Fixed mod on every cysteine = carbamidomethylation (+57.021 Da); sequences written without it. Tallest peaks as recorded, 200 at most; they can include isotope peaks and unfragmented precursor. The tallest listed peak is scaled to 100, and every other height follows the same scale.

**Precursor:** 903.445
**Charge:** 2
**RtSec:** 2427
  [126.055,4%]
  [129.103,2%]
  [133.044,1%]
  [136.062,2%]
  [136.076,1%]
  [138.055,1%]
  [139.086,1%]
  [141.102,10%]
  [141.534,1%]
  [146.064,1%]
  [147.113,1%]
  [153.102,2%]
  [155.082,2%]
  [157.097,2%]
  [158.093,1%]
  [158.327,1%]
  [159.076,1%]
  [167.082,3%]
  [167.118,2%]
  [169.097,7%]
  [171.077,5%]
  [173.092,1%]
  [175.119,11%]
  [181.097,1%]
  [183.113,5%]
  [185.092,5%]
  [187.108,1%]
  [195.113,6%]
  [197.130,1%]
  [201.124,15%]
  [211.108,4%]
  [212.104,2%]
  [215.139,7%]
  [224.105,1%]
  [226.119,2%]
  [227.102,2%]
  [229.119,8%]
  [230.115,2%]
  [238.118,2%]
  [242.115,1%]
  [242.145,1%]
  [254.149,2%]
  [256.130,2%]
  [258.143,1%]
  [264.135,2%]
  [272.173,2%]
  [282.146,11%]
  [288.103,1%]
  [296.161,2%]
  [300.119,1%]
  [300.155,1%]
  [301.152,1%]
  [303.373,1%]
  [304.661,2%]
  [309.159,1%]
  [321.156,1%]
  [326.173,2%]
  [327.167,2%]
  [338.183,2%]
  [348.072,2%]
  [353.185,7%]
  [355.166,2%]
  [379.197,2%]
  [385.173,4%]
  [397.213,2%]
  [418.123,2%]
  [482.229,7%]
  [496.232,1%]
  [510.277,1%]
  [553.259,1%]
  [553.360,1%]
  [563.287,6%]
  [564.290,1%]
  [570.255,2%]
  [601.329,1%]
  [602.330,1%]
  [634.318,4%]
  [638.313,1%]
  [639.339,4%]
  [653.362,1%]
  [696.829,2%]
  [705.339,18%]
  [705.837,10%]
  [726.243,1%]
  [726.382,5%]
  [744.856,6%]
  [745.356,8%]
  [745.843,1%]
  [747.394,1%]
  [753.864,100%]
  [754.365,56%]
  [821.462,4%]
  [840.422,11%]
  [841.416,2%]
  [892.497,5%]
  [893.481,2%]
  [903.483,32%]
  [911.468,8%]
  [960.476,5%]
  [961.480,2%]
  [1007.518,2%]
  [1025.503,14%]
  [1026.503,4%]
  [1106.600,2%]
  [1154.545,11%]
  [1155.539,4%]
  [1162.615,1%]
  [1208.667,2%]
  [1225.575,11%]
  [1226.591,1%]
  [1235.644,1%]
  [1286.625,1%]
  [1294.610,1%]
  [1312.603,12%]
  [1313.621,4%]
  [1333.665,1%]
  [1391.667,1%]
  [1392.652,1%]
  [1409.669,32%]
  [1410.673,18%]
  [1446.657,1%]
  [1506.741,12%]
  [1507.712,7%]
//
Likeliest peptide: EVAPPSAENANSSTLYR (almost certain)
Chemical formula: C76H120N22O29 | Intensity explained: 76% | Cleavages seen: 13 of 16 | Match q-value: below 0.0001 | Species: Felis catus
Fragment matches:
136.076	Imm-Y
141.102	internal AP-CO
157.097	internal PS-CO
158.093	y1-NH3
159.076	internal SA
167.082	internal PS-H2O
167.118	internal PP-CO
169.097	internal AP
175.119	y1
185.092	internal PS
195.113	internal PP
197.130	internal TL-H2O
201.124	a2
211.108	b2-H2O
215.139	internal TL
229.119	b2
238.118	internal PSA-H2O
256.130	internal PSA
282.146	b3-H2O
300.155	b3
321.156	y2-NH3
338.183	y2
353.185	internal APPS
379.197	b4-H2O
385.173	internal PSAE
397.213	b4
482.229	internal PPSAE
563.287	b6-H2O
564.290	b6-H2O M+1
570.255	internal PSAENA
634.318	b7-H2O
639.339	y5
696.829	y13-NH3²⁺
705.339	y13²⁺
705.837	y13²⁺ M+1
726.382	y6
744.856	y14-H2O²⁺
745.356	y14-NH3²⁺
753.864	y14²⁺
754.365	y14²⁺ M+1
840.422	y7
911.468	y8
1025.503	y9
1026.503	y9 M+1
1154.545	y10
1155.539	y10 M+1
1225.575	y11
1294.610	y12-H2O
1312.603	y12
1391.667	y13-H2O
1392.652	y13-NH3
1409.669	y13
1410.673	y13 M+1
1506.741	y14

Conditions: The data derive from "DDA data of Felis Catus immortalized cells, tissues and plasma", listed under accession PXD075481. The sample comes from Felis catus. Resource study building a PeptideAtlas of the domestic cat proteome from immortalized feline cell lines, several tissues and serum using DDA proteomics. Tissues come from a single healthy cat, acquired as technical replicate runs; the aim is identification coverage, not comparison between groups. Tissue homogenized in 8 M urea, reduced (TCEP), alkylated (iodoacetamide), trypsin digested, C18 cleaned; nanoLC DDA on Q Exactive HF, mostly 4 h gradients, three replicate runs per tissue. The digest was prepared with trypsin. The spectra come from Q Exactive HF, and fragmentation was by HCD.